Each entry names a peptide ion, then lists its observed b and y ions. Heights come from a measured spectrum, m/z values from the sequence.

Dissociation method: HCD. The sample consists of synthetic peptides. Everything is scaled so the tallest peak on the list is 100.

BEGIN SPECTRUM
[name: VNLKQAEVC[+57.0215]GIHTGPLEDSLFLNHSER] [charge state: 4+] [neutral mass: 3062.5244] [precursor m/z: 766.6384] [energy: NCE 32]
175.119 | 34 (y1)
214.119 | 100 (b2)
264.630 | 17 (y4^2)
304.162 | 9 (y2)
321.651 | 17 (y5^2)
327.203 | 36 (b3)
378.193 | 16 (y6^2)
391.194 | 37 (y3)
451.728 | 41 (y7^2)
503.261 | 4 (b14^3)
508.270 | 11 (y8^2)
528.253 | 49 (y4)
551.786 | 20 (y9^2)
572.285 | 4 (y15^3)
583.356 | 14 (b5)
609.299 | 10 (y10^2)
617.971 | 13 (y16^3)
642.295 | 95 (y5)
654.393 | 6 (b6)
673.820 | 6 (y11^2)
675.353 | 15 (b12^2)
730.362 | 8 (y12^2)
754.388 | 11 (b14^2)
755.379 | 91 (y6)
761.039 | 12 (y20^3)
778.889 | 9 (y13^2)
783.436 | 13 (b7)
807.400 | 17 (y14^2)
857.923 | 19 (y15^2)
859.456 | 23 (b16^2)
870.419 | 7 (y23^3)
902.448 | 86 (y7)
913.117 | 14 (y24^3)
923.978 | 7 (b17^2)
926.453 | 22 (y16^2)
981.491 | 12 (b18^2)
982.995 | 9 (y17^2)
1011.506 | 8 (y18^2)
1015.532 | 16 (y8)
1025.007 | 16 (b19^2)
1081.549 | 12 (b20^2)
1102.564 | 17 (y9)
1212.641 | 8 (b11)
1217.591 | 14 (y10)
END SPECTRUM

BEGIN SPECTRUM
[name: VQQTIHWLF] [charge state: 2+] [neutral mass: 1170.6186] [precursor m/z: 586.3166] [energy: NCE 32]
166.086 | 64 (y1)
228.134 | 100 (b2)
279.170 | 21 (y2)
354.195 | 6 (b6^2)
356.193 | 13 (b3)
447.235 | 11 (b7^2)
457.241 | 5 (b4)
465.250 | 6 (y3)
503.777 | 3 (b8^2)
570.325 | 6 (b5)
602.309 | 43 (y4)
707.383 | 42 (b6)
715.393 | 9 (y5)
816.440 | 20 (y6)
893.463 | 19 (b7)
944.499 | 35 (y7)
1006.547 | 10 (b8)
1072.557 | 6 (y8)
END SPECTRUM

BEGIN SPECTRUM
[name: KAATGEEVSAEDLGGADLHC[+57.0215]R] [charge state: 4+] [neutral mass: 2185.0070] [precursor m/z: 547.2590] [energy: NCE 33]
175.119 | 39 (y1)
200.139 | 4 (b2)
236.608 | 4 (y3^2)
271.176 | 9 (b3)
279.648 | 2 (b6^2)
293.150 | 8 (y4^2)
333.499 | 2 (y9^3)
335.150 | 33 (y2)
344.169 | 3 (b7^2)
350.663 | 9 (y5^2)
372.224 | 7 (b4)
386.182 | 10 (y6^2)
393.703 | 1 (b8^2)
414.693 | 23 (y7^2)
437.219 | 11 (b9^2)
443.203 | 100 (y8^2)
472.209 | 39 (y3)
472.738 | 2 (b10^2)
499.745 | 43 (y9^2)
557.259 | 40 (y10^2)
558.288 | 36 (b6)
585.293 | 27 (y4)
621.780 | 26 (y11^2)
639.287 | 5 (y18^3)
651.315 | 2 (b13^2)
657.299 | 16 (y12^2)
687.331 | 83 (b7)
700.320 | 18 (y5)
700.815 | 28 (y13^2)
708.336 | 2 (b15^2)
750.349 | 5 (y14^2)
771.357 | 9 (y6)
786.399 | 22 (b8)
828.378 | 19 (y7)
873.431 | 7 (b9)
885.400 | 54 (y8)
926.440 | 2 (b19^2)
944.468 | 5 (b10)
998.484 | 7 (y9)
1113.511 | 6 (y10)
1188.538 | 3 (b12)
END SPECTRUM

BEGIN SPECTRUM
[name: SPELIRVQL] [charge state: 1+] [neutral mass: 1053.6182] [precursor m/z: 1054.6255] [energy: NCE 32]
314.135 | 58 (b3)
427.219 | 100 (b4)
540.303 | 42 (b5)
628.414 | 18 (y5)
696.404 | 73 (b6)
741.498 | 97 (y6)
870.541 | 25 (y7)
923.531 | 25 (b8)
END SPECTRUM

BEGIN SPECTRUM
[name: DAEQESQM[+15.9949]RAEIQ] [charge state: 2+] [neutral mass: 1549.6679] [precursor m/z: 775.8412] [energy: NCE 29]
147.076 | 100 (y1)
187.071 | 38 (b2)
260.160 | 72 (y2)
316.114 | 40 (b3)
389.203 | 4 (y3)
444.173 | 24 (b4)
460.240 | 1 (y4)
546.225 | 13 (b9^2)
573.215 | 27 (b5)
581.743 | 20 (b10^2)
616.341 | 19 (y5)
618.288 | 7 (y10^2)
646.265 | 41 (b11^2)
660.247 | 4 (b6)
682.809 | 2 (y11^2)
702.807 | 6 (b12^2)
763.377 | 18 (y6)
788.306 | 2 (b7)
891.435 | 12 (y7)
935.341 | 3 (b8)
978.467 | 56 (y8)
1091.442 | 8 (b9)
1107.510 | 35 (y9)
1162.479 | 14 (b10)
1235.568 | 10 (y10)
1291.522 | 52 (b11)
1404.606 | 15 (b12)
END SPECTRUM

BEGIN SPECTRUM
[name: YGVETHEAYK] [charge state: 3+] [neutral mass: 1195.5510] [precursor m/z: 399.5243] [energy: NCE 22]
147.113 | 5 (y1)
221.092 | 9 (b2)
310.176 | 2 (y2)
320.160 | 1 (b3)
324.161 | 1 (y5^2)
344.158 | 1 (b6^2)
374.685 | 9 (y6^2)
381.213 | 2 (y3)
408.680 | 1 (b7^2)
439.206 | 14 (y7^2)
444.198 | 1 (b8^2)
488.740 | 26 (y8^2)
510.256 | 4 (y4)
517.251 | 100 (y9^2)
647.315 | 3 (y5)
748.362 | 5 (y6)
877.405 | 6 (y7)
887.389 | 3 (b8)
END SPECTRUM

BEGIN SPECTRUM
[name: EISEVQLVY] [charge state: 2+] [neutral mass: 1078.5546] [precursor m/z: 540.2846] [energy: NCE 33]
182.081 | 100 (y1)
243.134 | 7 (b2)
281.150 | 13 (y2)
330.166 | 2 (b3)
459.209 | 11 (b4)
558.277 | 16 (b5)
686.336 | 23 (b6)
799.420 | 15 (b7)
898.488 | 2 (b8)
END SPECTRUM

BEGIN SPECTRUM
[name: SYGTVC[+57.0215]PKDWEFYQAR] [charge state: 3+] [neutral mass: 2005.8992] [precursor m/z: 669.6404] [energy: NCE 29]
175.119 | 5 (y1)
246.156 | 3 (y2)
251.103 | 21 (b2)
269.143 | 1 (y4^2)
308.124 | 7 (b3)
342.677 | 1 (y5^2)
374.215 | 7 (y3)
409.172 | 3 (b4)
508.240 | 1 (b5)
537.278 | 13 (y4)
621.799 | 7 (y9^2)
670.325 | 43 (y10^2)
684.346 | 21 (y5)
750.340 | 31 (y11^2)
799.875 | 10 (y12^2)
813.389 | 9 (y6)
817.353 | 1 (b13^2)
850.398 | 8 (y13^2)
878.909 | 100 (y14^2)
960.441 | 2 (y15^2)
999.468 | 10 (y7)
1008.445 | 1 (b9)
1114.495 | 12 (y8)
1194.525 | 1 (b10)
1242.590 | 3 (y9)
1323.567 | 1 (b11)
1339.643 | 19 (y10)
1499.674 | 3 (y11)
END SPECTRUM